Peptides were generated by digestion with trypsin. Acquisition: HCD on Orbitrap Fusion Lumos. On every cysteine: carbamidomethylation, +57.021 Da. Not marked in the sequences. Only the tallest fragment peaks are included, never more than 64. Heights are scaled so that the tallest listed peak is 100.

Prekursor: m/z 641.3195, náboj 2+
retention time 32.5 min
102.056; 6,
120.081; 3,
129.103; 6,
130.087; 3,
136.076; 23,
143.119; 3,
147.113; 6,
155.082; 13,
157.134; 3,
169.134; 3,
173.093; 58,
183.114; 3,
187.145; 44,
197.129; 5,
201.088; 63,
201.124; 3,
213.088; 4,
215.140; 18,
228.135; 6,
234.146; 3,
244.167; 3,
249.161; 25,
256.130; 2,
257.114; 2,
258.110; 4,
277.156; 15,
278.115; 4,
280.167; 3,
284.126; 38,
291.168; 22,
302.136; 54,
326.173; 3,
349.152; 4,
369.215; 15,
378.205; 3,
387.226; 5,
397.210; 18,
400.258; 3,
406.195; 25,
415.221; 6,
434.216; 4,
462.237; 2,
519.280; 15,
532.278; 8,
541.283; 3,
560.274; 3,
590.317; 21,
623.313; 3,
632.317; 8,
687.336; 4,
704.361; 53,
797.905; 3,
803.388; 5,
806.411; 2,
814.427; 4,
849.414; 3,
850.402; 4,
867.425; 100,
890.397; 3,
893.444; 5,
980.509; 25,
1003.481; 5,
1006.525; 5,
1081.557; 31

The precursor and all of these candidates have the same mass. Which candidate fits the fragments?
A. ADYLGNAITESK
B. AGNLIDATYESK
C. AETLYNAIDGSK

C
The counts of b and y ions that match are 2 for A, 2 for B and 15 for C.

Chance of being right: 99%
Fragment ions:
147.113  y1
234.146  y2
291.168  y3
406.195  y4
519.280  y5
590.317  y6
704.361  y7
867.425  y8
434.216  y8 2+
980.509  y9
1081.557  y10
541.283  y10 2+
201.088  b2
302.136  b3
415.221  b4
129.103  y1-H2O
130.087  y1-NH3
687.336  y7-NH3
849.414  y8-H2O
850.402  y8-NH3
532.278  y10-H2O 2+
284.126  b3-H2O
397.210  b4-H2O
560.274  b5-H2O
173.093  a2
387.226  a4
632.317  precursor-H2O 2+
187.145  int. TL-CO
197.129  int. TL-H2O
215.140  int. TL
249.161  int. LY-CO
277.156  int. LY
278.115  int. YN
349.152  int. YNA
378.205  int. TLY
462.237  int. LYNA
102.056  imm. E
136.076  imm. Y